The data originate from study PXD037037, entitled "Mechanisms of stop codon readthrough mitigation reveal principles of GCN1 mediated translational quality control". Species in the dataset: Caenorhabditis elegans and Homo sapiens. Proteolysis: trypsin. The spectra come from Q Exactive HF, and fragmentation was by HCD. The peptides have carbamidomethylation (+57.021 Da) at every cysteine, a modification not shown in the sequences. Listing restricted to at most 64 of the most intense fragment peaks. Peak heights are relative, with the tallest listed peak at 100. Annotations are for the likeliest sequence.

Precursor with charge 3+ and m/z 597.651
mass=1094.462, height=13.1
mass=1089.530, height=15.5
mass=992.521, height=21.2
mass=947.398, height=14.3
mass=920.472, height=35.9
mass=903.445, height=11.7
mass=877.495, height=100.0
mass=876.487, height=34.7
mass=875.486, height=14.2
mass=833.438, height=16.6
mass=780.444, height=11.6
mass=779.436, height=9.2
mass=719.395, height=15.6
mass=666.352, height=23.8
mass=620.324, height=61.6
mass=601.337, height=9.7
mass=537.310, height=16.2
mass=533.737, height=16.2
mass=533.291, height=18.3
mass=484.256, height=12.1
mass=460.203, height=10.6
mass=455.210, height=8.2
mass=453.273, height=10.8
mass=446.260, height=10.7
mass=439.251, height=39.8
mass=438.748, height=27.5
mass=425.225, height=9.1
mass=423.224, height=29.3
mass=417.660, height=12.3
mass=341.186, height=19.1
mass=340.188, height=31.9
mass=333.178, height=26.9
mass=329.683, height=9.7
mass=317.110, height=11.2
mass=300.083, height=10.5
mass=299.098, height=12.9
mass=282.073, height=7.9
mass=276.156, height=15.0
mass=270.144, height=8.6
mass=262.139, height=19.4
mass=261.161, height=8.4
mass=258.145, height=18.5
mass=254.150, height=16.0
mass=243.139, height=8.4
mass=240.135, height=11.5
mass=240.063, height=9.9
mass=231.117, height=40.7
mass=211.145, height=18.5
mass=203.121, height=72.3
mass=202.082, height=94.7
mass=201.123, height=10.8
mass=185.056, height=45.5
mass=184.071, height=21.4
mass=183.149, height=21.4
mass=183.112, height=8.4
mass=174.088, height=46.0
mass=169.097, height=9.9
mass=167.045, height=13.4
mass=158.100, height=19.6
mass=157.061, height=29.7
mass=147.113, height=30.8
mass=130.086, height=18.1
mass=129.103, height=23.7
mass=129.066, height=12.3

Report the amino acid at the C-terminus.
Lysine, K.

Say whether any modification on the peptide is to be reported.
No, none.

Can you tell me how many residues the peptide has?
A total of 19 residues.

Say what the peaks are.
129.103 → y1-H2O
130.086 → y1-NH3
147.113 → y1
203.121 → a2
231.117 → b2
258.145 → y5-H2O(2+)
262.139 → y2
333.178 → y3
446.260 → y4
484.256 → b5-H2O
533.291 → y5
601.337 → b6
620.324 → y6
719.395 → y7
833.438 → y8
903.445 → y9-NH3
920.472 → y9

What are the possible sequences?
MVLSAVGGGVSNVSSLADK
P(correct): 99%
Close rivals: n/a

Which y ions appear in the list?
y1, y2, y3, y4, y5, y6, y7, y8 and y9.

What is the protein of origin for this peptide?
Cytochrome b-c1 complex subunit 1, mitochondrial (ucr-1, P98080, Caenorhabditis elegans), residues 219 to 237.